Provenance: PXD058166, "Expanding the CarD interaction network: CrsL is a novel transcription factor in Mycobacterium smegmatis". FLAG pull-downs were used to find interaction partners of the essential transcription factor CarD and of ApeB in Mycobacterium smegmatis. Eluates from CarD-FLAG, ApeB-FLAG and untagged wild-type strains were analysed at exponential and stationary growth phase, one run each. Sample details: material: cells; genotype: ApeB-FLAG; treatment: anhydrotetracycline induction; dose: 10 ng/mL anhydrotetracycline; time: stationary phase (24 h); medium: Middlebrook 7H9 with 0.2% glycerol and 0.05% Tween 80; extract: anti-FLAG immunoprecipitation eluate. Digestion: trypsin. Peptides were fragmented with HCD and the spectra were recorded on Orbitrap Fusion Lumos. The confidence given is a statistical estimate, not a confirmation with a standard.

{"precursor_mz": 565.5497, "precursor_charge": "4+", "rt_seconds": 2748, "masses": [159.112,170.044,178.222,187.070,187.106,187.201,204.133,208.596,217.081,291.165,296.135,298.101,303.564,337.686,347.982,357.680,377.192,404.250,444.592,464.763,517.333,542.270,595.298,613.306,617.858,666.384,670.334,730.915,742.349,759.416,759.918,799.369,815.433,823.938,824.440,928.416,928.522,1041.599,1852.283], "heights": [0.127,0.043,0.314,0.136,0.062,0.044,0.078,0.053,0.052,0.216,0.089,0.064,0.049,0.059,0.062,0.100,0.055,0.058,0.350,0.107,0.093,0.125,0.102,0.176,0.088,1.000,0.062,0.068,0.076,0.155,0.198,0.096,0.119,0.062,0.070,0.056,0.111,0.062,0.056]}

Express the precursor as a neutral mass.
2258.170 Da, i.e. (m/z − 1.00728) × 4.

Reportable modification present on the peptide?
None.

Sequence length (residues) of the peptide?
The peptide is 21 residues long.

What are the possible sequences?
GHTVFAEGEPGDRLYIIISGK
Est. probability: 99%
Also possible: none found

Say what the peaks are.
666.384 → y12++
444.592 → y12+++
291.165 → y3
759.918 → y14++ isotope
613.306 → b6
759.416 → y14++
187.070 → internal-EG
542.270 → b5
595.298 → b6-H2O
799.369 → b8
517.333 → y5
296.135 → b3
617.858 → y11++
204.133 → y2
742.349 → b7
824.440 → y15++ isotope
823.938 → y15++
187.106 → y2-NH3
404.250 → y4
928.416 → b9
377.192 → b4-H2O

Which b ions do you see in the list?
b3, b5, b6, b7, b8 and b9.

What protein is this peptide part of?
CRP-like cAMP-activated global transcriptional regulator (MSMEI_6029, I7GFH6), residues 34 to 54.

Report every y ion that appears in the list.
y2, y3, y4, y5, y11, y12, y14 and y15.

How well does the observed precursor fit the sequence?
That is an error of +0.1 ppm, since the calculated m/z is 565.5497.